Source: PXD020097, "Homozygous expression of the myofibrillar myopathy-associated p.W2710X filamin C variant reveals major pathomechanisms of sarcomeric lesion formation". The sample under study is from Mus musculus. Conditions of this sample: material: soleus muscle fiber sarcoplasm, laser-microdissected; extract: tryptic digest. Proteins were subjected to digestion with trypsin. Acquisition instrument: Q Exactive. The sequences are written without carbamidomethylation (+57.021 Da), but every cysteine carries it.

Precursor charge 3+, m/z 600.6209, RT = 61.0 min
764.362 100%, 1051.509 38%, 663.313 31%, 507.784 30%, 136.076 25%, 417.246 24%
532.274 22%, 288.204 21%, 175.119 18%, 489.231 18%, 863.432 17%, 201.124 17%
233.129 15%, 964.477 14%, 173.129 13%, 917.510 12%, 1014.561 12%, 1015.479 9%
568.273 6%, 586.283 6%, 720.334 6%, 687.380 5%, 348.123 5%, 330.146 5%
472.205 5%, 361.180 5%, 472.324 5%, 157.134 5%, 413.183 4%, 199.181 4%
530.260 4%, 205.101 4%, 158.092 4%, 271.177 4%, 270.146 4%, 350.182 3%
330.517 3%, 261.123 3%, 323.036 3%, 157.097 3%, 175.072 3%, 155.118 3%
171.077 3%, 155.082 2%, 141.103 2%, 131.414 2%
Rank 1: ISSSNPYSTVTMDELR, 0.99
PTMs: none; Theoretical neutral mass: 1798.8407 Da; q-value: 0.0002; Source protein: Alpha-actinin-2 (Actn2, Q9JI91); Position in protein: 593-608; Species: Mus musculus; Neutral mass: 1798.841 Da; Order taken from the database: I1-S2, S3-N5
Assigned peaks:
764.362 100% = y6, 1051.509 38% = y9, 663.313 31% = y5, 507.784 30% = ?, 136.076 25% = immonium Y, 417.246 24% = y3
532.274 22% = y4, 288.204 21% = y2, 175.119 18% = y1, 489.231 18% = b5, 863.432 17% = y7, 201.124 17% = b2
233.129 15% = internal-PY-CO, 964.477 14% = y8, 173.129 13% = a2, 917.510 12% = ?, 1014.561 12% = ?, 1015.479 9% = ?
568.273 6% = b6-H2O, 586.283 6% = b6, 720.334 6% = ?, 687.380 5% = ?, 348.123 5% = internal-TMD, 330.146 5% = ?
472.205 5% = b5-NH3, 361.180 5% = ?, 472.324 5% = ?, 157.134 5% = ?, 413.183 4% = ?, 199.181 4% = ?
530.260 4% = ?, 205.101 4% = ?, 158.092 4% = y1-NH3, 271.177 4% = y2-NH3, 270.146 4% = b3-H2O, 350.182 3% = ?
330.517 3% = ?, 261.123 3% = internal-PY, 323.036 3% = ?, 157.097 3% = ?, 175.072 3% = internal-SS, 155.118 3% = ?
171.077 3% = ?, 155.082 2% = ?, 141.103 2% = ?, 131.414 2% = ?